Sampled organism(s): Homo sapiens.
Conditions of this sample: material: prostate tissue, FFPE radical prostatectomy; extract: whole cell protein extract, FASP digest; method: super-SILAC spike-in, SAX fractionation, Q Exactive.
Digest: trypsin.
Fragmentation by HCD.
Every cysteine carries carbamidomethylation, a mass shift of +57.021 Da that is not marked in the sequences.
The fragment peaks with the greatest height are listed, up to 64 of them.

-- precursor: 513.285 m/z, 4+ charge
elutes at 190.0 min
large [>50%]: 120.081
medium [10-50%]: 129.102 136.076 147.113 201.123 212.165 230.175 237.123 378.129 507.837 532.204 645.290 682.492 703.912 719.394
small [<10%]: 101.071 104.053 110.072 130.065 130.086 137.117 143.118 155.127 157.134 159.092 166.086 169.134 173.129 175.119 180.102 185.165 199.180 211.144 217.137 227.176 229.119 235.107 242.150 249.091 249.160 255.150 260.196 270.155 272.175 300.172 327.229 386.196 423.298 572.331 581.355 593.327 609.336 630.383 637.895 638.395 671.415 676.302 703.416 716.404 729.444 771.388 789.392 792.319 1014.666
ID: FDDPGLMLM[Oxidation]GFKPLVLLK, very high
Monoisotopic mass: 2049.1043 Da
Matched intensity: 52%
Organism: Homo sapiens
Observed mass: 2049.111 Da
Residues whose order the peaks leave open: F1-D3, P4-G5, G10-K12, P13-L16
Assigned peaks: 147.113 = y_1, 260.196 = y_2, 682.492 = y_6, 1014.666 = y_9, 507.837 = y_9²⁺, 581.355 = y_10²⁺, 637.895 = y_11²⁺, 703.416 = y_12²⁺, 378.129 = b_3, 532.204 = b_5, 645.290 = b_6, 129.102 = y_1-H2O, 130.086 = y_1-NH3, 671.415 = y_12-CH4SO²⁺, 676.302 = b_12-NH3²⁺, 235.107 = a_2, 199.180 = internal LL-CO, 211.144 = internal PL, 227.176 = internal LL, 423.298 = internal PLVL, 104.053 = imm M, 120.081 = imm F, 703.912 = y_12²⁺ 13C